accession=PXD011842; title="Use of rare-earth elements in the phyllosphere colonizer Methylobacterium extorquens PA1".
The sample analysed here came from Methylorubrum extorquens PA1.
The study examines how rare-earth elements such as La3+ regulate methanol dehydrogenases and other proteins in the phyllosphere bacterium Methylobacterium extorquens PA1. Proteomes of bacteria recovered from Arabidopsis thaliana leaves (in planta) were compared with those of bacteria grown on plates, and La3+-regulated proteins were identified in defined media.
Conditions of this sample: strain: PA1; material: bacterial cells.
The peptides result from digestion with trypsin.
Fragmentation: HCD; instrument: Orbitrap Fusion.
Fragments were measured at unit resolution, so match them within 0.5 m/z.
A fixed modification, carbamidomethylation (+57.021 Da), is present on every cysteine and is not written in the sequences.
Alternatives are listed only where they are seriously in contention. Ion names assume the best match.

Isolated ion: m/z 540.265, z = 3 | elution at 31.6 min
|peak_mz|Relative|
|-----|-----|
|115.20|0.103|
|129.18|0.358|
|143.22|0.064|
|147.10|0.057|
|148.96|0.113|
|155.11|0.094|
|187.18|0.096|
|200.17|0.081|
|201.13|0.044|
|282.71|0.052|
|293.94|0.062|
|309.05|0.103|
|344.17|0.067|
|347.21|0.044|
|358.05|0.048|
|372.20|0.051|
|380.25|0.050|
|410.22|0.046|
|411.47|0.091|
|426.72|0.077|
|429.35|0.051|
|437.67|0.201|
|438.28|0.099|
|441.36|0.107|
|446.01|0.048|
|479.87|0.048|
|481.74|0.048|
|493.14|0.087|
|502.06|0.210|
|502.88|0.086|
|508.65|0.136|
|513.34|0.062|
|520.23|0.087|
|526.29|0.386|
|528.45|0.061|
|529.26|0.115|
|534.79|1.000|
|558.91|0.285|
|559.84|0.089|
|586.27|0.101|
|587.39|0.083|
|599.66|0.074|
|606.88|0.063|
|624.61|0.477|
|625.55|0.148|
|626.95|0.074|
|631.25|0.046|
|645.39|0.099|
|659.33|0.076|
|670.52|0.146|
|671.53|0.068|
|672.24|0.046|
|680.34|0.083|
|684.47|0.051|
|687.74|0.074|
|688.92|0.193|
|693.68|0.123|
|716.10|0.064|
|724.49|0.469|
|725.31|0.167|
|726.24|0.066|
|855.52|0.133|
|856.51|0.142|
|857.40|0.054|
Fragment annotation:
309.05 → b5^2+
344.17 → a3
437.67 → y8^2+
502.06 → y9^2+
558.91 → y10^2+
624.61 → y11^2+
688.92 → y12^2+
724.49 → y13^2+
Proposed peptides: {"K(carb)AEMIEMRPSGGNR": "65%", "(carb)-KAEMIEMRPSGGNR": "15%", "anything else": "20%"}
Positional isomers that this scan does not fully resolve.
Organism: Methylorubrum extorquens